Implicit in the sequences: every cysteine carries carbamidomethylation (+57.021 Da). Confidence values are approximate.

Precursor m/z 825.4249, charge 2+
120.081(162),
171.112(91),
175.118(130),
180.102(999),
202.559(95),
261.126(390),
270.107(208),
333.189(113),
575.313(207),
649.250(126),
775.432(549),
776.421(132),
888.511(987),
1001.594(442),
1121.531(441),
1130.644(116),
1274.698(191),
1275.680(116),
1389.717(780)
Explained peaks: 175.118 y1 +R; 333.189 y3 +SA; 575.313 y5 +LE; 775.432 y7 +SL; 888.511 y8 +L; 1001.594 y9 +I; 1130.644 y10 +E; 1274.698 y12 +GS; 1389.717 y13 +D; 261.126 b2 +LM(ox); 649.250 b6
Proposed peptides: {"LM(ox)DGSEILSLLESAR": "99%"}
Modifications: oxidation on M2
Precursor error: +0.6 ppm
Explained intensity: 64%
Bonds covered: 9 of 14
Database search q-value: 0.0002
Species: Mus musculus
Precursor neutral mass: 1648.835 Da

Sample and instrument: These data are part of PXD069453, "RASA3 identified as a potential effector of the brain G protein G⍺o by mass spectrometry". The sample originates from Mus musculus. Sample details: material: whole brain lysate immunoprecipitate; treatment: anti-Gαo IP, GTPγS; dose: 100 µM nucleotide; extract: gel plug in-gel tryptic digest. The digest was prepared with trypsin. Acquisition was done on Q Exactive Plus.